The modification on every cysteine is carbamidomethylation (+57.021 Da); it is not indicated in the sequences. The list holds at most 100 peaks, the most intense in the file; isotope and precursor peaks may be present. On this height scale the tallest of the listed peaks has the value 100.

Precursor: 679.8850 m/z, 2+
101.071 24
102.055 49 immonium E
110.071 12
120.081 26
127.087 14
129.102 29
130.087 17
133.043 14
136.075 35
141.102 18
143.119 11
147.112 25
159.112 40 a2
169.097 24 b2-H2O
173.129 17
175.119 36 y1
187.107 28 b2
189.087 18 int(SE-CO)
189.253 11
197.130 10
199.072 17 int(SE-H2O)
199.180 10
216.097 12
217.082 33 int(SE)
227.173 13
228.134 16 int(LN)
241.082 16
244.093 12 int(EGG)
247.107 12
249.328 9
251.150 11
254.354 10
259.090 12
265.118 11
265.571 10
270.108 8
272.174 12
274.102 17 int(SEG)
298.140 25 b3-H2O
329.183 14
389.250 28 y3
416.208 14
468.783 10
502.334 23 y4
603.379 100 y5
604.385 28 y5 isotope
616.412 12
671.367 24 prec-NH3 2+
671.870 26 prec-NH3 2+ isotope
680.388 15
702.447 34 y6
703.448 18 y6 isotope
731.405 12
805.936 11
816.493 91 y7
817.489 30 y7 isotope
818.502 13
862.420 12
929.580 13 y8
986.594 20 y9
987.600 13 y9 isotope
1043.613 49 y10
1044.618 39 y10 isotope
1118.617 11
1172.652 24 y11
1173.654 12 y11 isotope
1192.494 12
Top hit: VSEGGLNVTLTIR
Match probability: 0.99
Chemical formula: C58H103N17O20
Calculated monoisotopic mass: 1357.7565 Da
Error: -0.8 ppm
Matched intensity: 62%
Backbone bonds with an ion: 10 of 12
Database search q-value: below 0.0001
Source protein: Poly(rC)-binding protein 3 (Pcbp3, P57722)
Residues: 37-49
Observed mass: 1357.755 Da

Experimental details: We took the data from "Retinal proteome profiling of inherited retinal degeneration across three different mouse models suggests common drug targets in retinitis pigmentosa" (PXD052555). Derived from Mus musculus. Sample conditions: material: retina; genotype: wild type; health: healthy; time: postnatal day 38; setting: dark rearing to postnatal day 28, then cyclic light rearing for 9 days; sex: female. Protein cleavage by trypsin. Acquisition: HCD on Q Exactive.